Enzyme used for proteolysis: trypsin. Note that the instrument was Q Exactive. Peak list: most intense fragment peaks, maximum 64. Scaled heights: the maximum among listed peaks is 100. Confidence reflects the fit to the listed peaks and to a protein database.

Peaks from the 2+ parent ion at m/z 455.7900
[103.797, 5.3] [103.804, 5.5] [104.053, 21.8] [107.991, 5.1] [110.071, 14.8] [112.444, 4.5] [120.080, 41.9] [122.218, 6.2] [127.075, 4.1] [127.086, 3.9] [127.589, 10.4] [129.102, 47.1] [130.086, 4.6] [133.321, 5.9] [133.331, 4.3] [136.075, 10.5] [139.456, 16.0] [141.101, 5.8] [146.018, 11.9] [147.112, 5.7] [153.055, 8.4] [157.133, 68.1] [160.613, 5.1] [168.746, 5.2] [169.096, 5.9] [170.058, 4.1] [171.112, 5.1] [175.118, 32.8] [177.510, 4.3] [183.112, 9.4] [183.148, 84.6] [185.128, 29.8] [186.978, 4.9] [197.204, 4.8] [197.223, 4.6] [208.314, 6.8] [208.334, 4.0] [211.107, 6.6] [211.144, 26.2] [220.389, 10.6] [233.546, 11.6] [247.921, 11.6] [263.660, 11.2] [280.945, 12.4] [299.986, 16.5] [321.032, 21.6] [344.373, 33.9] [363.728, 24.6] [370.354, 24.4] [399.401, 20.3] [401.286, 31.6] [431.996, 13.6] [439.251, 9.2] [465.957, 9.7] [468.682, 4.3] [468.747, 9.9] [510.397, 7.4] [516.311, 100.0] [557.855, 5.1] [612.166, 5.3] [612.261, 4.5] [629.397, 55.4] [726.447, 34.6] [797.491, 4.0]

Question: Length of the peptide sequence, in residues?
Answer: Its length is 8 residues.

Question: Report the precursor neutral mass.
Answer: It comes to 909.565 Da, via (m/z − 1.00728) × 2.

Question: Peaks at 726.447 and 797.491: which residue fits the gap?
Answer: The match is alanine (A): gap 71.044, residue mass 71.037.

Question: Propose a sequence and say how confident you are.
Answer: {"LAPLDLIR": "confident, 99%"}

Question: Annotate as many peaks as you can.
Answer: 175.12: y1+, 401.29: y3+, 516.31: y4+, 629.40: y5+, 726.45: y6+, 363.73: y6++, 797.49: y7+, 185.13: b2+, 157.13: a2+, 439.25: internal PLDL